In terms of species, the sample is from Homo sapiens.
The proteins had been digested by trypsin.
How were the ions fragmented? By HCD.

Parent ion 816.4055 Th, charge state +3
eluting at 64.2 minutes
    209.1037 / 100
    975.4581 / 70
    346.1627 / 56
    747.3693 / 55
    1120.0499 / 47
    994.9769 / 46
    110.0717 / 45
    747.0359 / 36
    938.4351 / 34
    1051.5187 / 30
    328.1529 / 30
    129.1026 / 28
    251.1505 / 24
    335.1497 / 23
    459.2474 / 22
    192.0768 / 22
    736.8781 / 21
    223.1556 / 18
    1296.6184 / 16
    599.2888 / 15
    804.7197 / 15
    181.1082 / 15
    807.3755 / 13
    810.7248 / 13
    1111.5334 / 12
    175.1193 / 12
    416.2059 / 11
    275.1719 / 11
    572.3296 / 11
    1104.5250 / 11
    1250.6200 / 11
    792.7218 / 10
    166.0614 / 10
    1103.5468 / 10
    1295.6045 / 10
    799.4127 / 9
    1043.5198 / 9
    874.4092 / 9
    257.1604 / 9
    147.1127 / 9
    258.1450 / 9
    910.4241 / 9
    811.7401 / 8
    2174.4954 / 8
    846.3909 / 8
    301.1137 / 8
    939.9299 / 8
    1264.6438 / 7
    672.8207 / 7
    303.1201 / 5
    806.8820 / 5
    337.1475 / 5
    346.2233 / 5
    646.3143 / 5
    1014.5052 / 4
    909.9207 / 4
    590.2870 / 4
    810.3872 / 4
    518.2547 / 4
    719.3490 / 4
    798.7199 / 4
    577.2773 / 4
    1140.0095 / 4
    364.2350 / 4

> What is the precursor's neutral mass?
Result 2446.195 Da; calc: (m/z − 1.00728) × 3.

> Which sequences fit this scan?
AHHLIGAGHSSEFKPMTQNEQK
Estimated confidence: 99%

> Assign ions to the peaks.
* 110.07 = H immonium
* 129.10 = y1-18
* 147.11 = y1
* 181.11 = a2
* 209.10 = b2
* 223.16 = internal HL-28
* 251.15 = internal HL
* 257.16 = y2-18
* 258.15 = y2-17
* 275.17 = y2
* 328.15 = b3-18
* 346.16 = b3
* 364.24 = internal HLI
* 459.25 = b4
* 518.25 = y4
* 572.33 = b5
* 590.29 = b12-18(2+)
* 599.29 = b12(2+)
* 646.31 = y5
* 672.82 = b13(2+)
* 736.88 = b14(2+)
* 747.04 = y20(3+)
* 747.37 = y6
* 792.72 = y21(3+)
* 810.39 = prec-18(3+)
* 810.72 = prec-17(3+)
* 874.41 = y15(2+)
* 909.92 = y16(2+)
* 910.42 = y16(2+) 13C
* 938.44 = y17(2+)
* 975.46 = y8
* 994.98 = y18(2+)
* 1051.52 = y19(2+)
* 1103.55 = y9
* 1111.53 = y20-17(2+)
* 1120.05 = y20(2+)
* 1250.62 = y10